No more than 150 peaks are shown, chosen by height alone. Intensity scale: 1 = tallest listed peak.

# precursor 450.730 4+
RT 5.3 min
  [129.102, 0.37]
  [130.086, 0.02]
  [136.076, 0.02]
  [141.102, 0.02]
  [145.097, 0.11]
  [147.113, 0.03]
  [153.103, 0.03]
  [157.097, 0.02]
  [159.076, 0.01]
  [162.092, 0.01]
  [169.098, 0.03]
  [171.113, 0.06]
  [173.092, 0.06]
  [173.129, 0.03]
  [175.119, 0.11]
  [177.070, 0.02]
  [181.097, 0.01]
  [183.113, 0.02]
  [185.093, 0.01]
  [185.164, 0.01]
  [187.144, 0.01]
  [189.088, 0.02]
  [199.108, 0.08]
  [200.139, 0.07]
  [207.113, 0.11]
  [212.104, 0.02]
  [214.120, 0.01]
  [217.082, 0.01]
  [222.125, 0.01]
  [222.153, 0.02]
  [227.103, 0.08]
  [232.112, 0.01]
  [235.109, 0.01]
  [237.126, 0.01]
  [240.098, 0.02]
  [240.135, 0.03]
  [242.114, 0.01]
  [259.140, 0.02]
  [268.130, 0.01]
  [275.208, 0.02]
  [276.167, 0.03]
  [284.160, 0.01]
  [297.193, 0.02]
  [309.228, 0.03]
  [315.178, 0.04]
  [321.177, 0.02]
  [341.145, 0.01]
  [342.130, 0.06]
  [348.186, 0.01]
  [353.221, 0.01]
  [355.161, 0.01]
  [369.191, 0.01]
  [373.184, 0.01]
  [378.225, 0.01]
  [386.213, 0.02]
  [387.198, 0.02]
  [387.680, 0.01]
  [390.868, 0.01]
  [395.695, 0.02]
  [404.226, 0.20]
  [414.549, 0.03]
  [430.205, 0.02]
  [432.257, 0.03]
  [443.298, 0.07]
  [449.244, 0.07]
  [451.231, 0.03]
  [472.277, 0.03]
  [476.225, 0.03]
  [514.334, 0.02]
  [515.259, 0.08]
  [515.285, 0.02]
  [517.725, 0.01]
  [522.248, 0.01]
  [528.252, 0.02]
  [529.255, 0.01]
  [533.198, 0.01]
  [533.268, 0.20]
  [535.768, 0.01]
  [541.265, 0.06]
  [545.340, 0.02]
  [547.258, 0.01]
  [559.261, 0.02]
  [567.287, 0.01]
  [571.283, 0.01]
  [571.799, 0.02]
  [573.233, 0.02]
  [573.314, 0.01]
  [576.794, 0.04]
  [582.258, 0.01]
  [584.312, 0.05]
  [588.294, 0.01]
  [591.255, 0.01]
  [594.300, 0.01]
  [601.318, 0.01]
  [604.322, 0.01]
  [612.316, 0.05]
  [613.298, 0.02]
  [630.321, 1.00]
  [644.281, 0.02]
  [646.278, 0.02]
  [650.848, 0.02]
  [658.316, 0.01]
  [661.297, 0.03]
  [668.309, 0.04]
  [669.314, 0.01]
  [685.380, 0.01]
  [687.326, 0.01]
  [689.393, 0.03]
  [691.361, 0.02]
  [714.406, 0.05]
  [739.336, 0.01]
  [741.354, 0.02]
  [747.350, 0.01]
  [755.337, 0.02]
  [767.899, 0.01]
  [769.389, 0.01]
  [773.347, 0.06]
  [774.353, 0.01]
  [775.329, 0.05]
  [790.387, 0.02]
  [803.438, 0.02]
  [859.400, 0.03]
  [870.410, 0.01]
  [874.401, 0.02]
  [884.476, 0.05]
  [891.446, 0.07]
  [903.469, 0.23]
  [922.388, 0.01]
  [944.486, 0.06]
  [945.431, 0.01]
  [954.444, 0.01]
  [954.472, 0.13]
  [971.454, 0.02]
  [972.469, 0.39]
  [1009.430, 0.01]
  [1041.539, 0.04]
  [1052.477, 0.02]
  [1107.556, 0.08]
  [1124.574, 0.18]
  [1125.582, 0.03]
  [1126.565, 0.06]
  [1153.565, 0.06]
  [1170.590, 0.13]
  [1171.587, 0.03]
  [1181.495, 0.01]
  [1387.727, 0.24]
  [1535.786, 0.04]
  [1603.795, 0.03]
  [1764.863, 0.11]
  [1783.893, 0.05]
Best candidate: KAPEDCKLSPTPEQTR
Estimated confidence: 98%
Other candidates: n/a
Matched intensity: 40%
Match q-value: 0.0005
Neutral mass: 1798.891 Da
Residues whose order the peaks leave open: K1-A2, E4-D5, K7-T11
Assigned peaks: 141.102 [internal AP-28], 157.097 [internal SP-28], 169.098 [internal AP], 171.113 [internal PT-28], 175.119 [y1], 181.097 [internal PT-18], 183.113 [b2-17], 185.093 [internal SP], 199.108 [internal PT], 200.139 [b2], 227.103 [internal PE], 232.112 [internal CK], 259.140 [y2-17], 276.167 [y2], 297.193 [b3], 342.130 [internal PED], 355.161 [internal PEQ], 386.213 [y10(3+)], 387.198 [y3-17], 390.868 [b11(3+)], 404.226 [y3], 515.259 [y4-18], 533.268 [y4], 541.265 [b5], 573.233 [internal PEDCK], 576.794 [b11-18(2+)], 612.316 [y5-18], 613.298 [y5-17], 630.321 [y5], 755.337 [b7-17], 954.472 [b9-18], 1153.565 [b11-17], 1170.590 [b11], 1171.587 [b11 M+1]

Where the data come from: Enzyme used for proteolysis: trypsin. Acquisition was done on Q Exactive.